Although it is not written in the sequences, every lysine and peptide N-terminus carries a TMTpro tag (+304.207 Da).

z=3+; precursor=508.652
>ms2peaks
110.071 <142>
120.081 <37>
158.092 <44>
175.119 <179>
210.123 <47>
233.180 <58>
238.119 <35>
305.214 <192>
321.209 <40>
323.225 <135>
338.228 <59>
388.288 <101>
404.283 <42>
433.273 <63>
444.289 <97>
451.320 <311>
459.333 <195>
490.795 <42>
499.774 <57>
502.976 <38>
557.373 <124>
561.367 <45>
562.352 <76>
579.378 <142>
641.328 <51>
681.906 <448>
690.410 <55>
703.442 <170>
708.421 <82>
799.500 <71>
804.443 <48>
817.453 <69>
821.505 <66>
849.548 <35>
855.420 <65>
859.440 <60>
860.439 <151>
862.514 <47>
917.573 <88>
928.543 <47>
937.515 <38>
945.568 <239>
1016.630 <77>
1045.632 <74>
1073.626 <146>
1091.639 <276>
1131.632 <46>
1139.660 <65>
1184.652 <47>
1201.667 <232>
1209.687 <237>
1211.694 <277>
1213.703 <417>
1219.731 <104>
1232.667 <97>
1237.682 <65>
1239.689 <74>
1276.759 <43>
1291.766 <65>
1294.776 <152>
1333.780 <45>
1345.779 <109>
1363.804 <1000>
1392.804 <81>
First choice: RIELEQK
Assignment confidence: 0.98
Not ruled out: -
Elemental formula: C55[13C]14H120N14[15N]4O19
Calculated mass: 1522.9328 Da
Explained intensity: 25%
Order taken from the database: R1-E3
Peak labels: 305.21 tag ion, 451.32 y1, 502.98 precursor-NH3^3, 557.37 b2-NH3, 561.37 y2-H2O, 562.35 y2-NH3, 579.38 y2, 690.41 y3-H2O, 703.44 b3, 708.42 y3, 799.50 b4-NH3, 821.51 y4, 917.57 a5, 928.54 b5-NH3, 945.57 b5, 1045.63 a6, 1073.63 b6

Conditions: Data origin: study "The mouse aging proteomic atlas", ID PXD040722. Source species: Mus musculus. Recorded for this sample: strain: C57BL/6J; genotype: wild type; mixed in run: ages 6, 15, 24 and 30 months. The protein sample was treated with trypsin for digestion. Which instrument? Orbitrap Fusion Lumos.